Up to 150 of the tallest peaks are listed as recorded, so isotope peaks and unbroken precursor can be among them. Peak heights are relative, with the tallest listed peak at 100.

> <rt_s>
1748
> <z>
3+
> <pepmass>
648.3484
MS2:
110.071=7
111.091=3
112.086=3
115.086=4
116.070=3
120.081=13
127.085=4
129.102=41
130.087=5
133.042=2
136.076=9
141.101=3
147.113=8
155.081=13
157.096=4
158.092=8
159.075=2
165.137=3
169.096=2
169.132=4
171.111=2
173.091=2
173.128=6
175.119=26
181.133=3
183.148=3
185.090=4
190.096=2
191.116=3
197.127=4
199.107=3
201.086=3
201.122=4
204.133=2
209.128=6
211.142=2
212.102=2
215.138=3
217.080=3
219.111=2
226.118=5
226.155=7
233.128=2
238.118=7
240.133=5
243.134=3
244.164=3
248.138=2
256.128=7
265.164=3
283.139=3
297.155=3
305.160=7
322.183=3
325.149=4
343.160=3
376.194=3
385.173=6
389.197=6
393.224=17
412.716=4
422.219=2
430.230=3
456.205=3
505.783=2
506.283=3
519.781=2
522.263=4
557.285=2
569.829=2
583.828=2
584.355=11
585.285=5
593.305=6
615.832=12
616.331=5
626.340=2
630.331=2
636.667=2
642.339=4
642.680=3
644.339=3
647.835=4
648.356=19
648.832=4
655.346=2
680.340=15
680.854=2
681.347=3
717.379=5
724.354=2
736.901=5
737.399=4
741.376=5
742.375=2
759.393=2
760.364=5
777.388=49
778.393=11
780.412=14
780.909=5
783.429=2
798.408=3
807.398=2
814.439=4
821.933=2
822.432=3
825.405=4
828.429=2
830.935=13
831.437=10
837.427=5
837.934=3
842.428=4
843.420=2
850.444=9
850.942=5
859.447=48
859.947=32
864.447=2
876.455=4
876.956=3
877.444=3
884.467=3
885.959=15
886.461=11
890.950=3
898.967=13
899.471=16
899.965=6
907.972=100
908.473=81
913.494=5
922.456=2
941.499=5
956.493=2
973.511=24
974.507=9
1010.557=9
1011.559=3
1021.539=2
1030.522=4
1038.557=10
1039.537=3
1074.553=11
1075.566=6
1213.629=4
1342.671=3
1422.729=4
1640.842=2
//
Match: KPGTSLERTPVPSAEAFR
Chance of being right: 99%
Competing matches: none in contention
Mods: none | Mass error: -2.0 ppm | Matched intensity: 68%
Peak identities:
* 112.086 = Imm-R-NH3
* 120.081 = Imm-F
* 127.085 = PG-CO internal
* 155.081 = PG internal
* 157.096 = PS-CO internal
* 158.092 = y1-NH3
* 159.075 = GT internal
* 169.132 = PV-CO internal
* 171.111 = TP-CO internal
* 173.091 = AE-CO internal
* 173.128 = SL-CO internal
* 175.119 = y1
* 185.090 = PS internal
* 191.116 = AF-CO internal
* 197.127 = PV internal
* 199.107 = TP internal
* 201.086 = AE internal
* 201.122 = SL internal
* 209.128 = b2-NH3
* 215.138 = LE-CO internal
* 219.111 = AF internal
* 226.155 = b2
* 238.118 = PGT-H2O internal
* 243.134 = LE internal
* 256.128 = PGT internal
* 265.164 = b3-H2O
* 297.155 = y5++
* 305.160 = y2-NH3
* 322.183 = y2
* 343.160 = PGTS internal
* 376.194 = y3-NH3
* 385.173 = PSAE internal
* 389.197 = y7++
* 393.224 = y3
* 456.205 = PSAEA internal
* 522.263 = y4
* 583.828 = b11++
* 585.285 = PGTSLE internal
* 593.305 = y5
* 615.832 = y11++
* 616.331 = y11++ iso1
* 642.339 = precursor-H2O+++
* 680.340 = y6
* 681.347 = y6 iso1
* 736.901 = y13++
* 737.399 = y13++ iso1
* 760.364 = y7-NH3
* 777.388 = y7
* 778.393 = y7 iso1
* 780.412 = y14++
* 780.909 = y14++ iso1
* 821.933 = y15-H2O++
* 822.432 = y15-H2O++ iso1
* 830.935 = y15++
* 831.437 = y15++ iso1
* 850.444 = y16-H2O++
* 850.942 = y16-H2O++ iso1
* 859.447 = y16++
* 859.947 = y16++ iso1
* 876.455 = y8
* 898.967 = y17-H2O++
* 899.471 = y17-H2O++ iso1
* 899.965 = y17-H2O++ iso2
* 907.972 = y17++
* 908.473 = y17++ iso1
* 973.511 = y9
* 974.507 = y9 iso1
* 1074.553 = y10
* 1213.629 = y11-NH3
* 1342.671 = y12-NH3

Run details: The sample: run type: standard. Fragmentation by HCD. The sample consists of synthetic peptides.